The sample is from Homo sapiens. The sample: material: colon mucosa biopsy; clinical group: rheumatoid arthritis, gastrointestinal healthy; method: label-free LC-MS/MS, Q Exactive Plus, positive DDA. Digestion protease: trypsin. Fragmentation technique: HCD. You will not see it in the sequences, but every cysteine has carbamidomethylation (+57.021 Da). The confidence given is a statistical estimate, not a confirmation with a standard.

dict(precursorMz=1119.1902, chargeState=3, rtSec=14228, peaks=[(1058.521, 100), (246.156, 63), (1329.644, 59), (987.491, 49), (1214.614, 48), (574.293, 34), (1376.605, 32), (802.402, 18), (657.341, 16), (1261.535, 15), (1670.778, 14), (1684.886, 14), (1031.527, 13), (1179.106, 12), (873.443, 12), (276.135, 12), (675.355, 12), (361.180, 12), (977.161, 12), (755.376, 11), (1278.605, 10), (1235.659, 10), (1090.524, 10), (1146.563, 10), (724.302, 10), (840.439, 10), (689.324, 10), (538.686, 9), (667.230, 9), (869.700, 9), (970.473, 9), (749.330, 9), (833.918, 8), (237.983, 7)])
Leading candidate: VGPDTERIYDDDFFQNLDGVANALDNVDAR with an M+1 precursor
Estimated confidence: 0.85
Not ruled out: another sequence or form (0.15)
Modified residues: none; Formula: C144H216N40O53; Protein's organism: Homo sapiens; Order taken from the database: V1-R7, I8-Y9, F13-L17, G19-V20, N26-V27, A29-R30
Ion assignments:
y2: 246.156
y3: 361.180
y5: 574.293
y6: 689.324
y7: 802.402
y8: 873.443
y9: 987.491
y10: 1058.521
y12: 1214.614
y13: 1329.644
b7: 755.376
b9: 1031.527
b10: 1146.563
b12: 1376.605
y9-17: 970.473
y16-18^2+: 833.918
int(FQ): 276.135